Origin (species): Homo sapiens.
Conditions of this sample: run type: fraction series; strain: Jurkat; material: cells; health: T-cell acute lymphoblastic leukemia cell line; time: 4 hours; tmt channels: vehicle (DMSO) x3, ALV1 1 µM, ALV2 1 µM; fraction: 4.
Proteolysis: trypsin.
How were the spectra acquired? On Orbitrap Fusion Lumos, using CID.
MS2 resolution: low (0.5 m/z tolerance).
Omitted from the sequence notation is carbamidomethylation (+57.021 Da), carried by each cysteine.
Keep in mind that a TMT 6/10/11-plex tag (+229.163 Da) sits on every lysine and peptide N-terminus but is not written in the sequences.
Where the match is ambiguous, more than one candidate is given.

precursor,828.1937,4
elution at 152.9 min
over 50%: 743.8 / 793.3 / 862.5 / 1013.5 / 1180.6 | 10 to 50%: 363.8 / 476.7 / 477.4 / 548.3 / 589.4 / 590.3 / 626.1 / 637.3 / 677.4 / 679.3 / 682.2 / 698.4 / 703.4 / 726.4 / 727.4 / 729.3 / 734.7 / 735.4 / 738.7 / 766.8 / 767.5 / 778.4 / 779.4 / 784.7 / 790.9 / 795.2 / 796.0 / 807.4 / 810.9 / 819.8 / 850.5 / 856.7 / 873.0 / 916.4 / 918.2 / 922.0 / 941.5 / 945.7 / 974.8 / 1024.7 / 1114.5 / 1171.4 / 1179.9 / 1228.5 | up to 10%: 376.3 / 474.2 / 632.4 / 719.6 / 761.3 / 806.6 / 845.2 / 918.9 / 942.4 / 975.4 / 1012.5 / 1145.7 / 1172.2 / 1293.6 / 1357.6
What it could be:
#1 FVIHPES[-18.0106]NNLIIIETDHNAYTEATK, probability 60%
#2 FVIHPE[-18.0106]SNNLIIIETDHNAYTEATK, probability 20%
#3 other, probability 20%
Protein match: Splicing factor 3B subunit 3 (SF3B3, Q15393)
Protein's organism: Homo sapiens
Measured neutral mass: 3308.746 Da
Peak identities under the best match:
| m/z | ion |
|---|---|
| 363.8 | b4²⁺ |
| 376.3 | y1 |
| 477.4 | y2 |
| 548.3 | y3 |
| 589.4 | b3 |
| 632.4 | y9²⁺ |
| 677.4 | y4 |
| 698.4 | a4 |
| 726.4 | b4 |
| 727.4 | b4 iso1 |
| 738.7 | b11²⁺ |
| 778.4 | y5 |
| 790.9 | b19³⁺ |
| 795.2 | b12²⁺ |
| 862.5 | y21³⁺ |
| 916.4 | b14²⁺ |
| 918.2 | y14²⁺ |
| 941.5 | y6 |
| 942.4 | y6 iso1 |
| 974.8 | y15²⁺ |
| 1012.5 | y7 |
| 1179.9 | y19²⁺ |